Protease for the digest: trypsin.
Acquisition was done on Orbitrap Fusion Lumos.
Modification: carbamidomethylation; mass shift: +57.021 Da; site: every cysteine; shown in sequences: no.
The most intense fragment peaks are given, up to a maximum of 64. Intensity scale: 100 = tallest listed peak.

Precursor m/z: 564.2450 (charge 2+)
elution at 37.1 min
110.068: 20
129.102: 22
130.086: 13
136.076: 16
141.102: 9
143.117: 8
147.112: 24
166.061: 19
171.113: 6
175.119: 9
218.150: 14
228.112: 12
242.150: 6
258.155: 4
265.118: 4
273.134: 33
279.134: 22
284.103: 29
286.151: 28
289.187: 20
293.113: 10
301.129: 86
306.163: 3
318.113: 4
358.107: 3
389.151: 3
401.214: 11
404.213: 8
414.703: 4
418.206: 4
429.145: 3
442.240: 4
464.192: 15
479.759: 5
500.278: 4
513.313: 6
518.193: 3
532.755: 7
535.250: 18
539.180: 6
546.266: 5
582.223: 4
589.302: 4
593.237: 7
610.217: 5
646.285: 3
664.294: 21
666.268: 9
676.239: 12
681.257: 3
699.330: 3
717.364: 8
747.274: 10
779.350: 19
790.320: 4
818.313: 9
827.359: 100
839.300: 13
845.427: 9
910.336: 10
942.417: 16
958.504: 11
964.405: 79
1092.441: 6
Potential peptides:
1. YHYEMDAAK: 99%
Molecular formula: C50H70N12O16S
Mass error: +0.1 ppm
Backbone bonds with an ion: 7 of 8
Protein: glutathione transferase (g.26285, A0A1B6FV10)
Protein positions: 30-38
Ions assigned: 827.359 y7 | 301.129 b2 | 273.134 a2 | 147.112 y1 | 129.102 y1-H2O | 664.294 y6 | 289.187 y3 | 535.250 y5 | 136.076 imm(Y) | 464.192 b3 | 218.150 y2 | 130.086 y1-NH3 | 839.300 b6 | 293.113 YE internal | 910.336 b7 | 404.213 y4 | 593.237 b4 | 539.180 YEMD internal | 318.113 MDA internal | 265.118 YE-CO internal | 389.151 MDAA internal | 646.285 y6-H2O